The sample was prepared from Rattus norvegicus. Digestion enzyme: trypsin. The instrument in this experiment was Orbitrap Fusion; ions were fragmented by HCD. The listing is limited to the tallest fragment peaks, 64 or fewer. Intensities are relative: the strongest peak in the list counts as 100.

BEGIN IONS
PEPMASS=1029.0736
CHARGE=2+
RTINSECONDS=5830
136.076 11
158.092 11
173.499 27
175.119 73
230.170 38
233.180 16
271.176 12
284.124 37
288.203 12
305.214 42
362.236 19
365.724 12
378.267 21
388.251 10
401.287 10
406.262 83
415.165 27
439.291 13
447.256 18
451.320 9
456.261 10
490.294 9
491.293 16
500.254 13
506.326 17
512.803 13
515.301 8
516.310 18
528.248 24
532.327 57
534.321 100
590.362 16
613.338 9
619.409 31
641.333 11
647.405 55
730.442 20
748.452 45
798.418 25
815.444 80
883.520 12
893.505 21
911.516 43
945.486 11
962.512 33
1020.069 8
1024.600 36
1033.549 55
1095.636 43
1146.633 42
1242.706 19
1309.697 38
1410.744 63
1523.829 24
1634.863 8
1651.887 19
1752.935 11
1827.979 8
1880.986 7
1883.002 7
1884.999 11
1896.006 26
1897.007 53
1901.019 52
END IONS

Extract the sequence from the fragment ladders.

The 2+ precursor at m/z 1029.0736 corresponds to a neutral mass of 2056.133 Da.

y-ion ladder, read starting at the C-terminus, from H2O plus a proton (19.018):
y1 175.119: +156.101 = R
y2 288.203: +113.084 = L/I
y3 401.287: +113.084 = L/I
y4 532.327: +131.040 = M
y 815.444: +283.117 = a gap consistent with P + W
y 962.512: +147.068 = F
y 1033.549: +71.037 = A
y 1146.633: +113.084 = L/I
y 1309.697: +163.064 = Y
y 1410.744: +101.047 = T
y 1523.829: +113.085 = L/I
y 1651.887: +128.058 = Q
MH+ minus the last y ion: 405.25 = T with the terminal +304.21

The b series goes from the N-terminus, and its starting value is a proton (1.007):
b1 406.262: +405.255 = T with the terminal +304.21
b2 534.321: +128.059 = Q
b3 647.405: +113.084 = L/I
b4 748.452: +101.047 = T
b5 911.516: +163.064 = Y
b6 1024.600: +113.084 = L/I
b7 1095.636: +71.036 = A
b8 1242.706: +147.070 = F

Sequence with mass gaps: [TMTpro]-TQLTYLAF<283.117>MLLR. Each L may be isoleucine.

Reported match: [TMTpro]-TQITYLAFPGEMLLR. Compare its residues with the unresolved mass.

PGE weighs 283.117, for the gap of 283.117.
Peptide mass: 2056.135 Da (calculated).

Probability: 99%
Fragment matches: 534.32 b2+, 406.26 b1+, 815.44 y7+, 175.12 y1+, 1410.74 y12+, 532.33 y4+, 647.41 b3+, 1033.55 y9+, 748.45 b4+, 911.52 b5+, 1095.64 b7+, 305.21 cleaved tag, 1146.63 y10+, 1309.70 y11+, 284.12 internal PGE, 1024.60 b6+, 962.51 y8+, 619.41 a3+, 415.17 internal PGEM, 798.42 y7-NH3+, 1523.83 y13+, 528.25 internal PGEML, 893.51 b5-H2O+, 378.27 a1+, 730.44 b4-H2O+, 1651.89 y14+, 1242.71 b8+, 516.31 b2-H2O+, 506.33 a2+, 883.52 a5+, 288.20 y2+, 271.18 y2-NH3+, 641.33 internal PGEMLL, 136.08 imm(Y), 158.09 y1-NH3+, 945.49 y8-NH3+, 401.29 y3+, 1634.86 y14-NH3+, 1020.07 p-H2O++, 515.30 y4-NH3+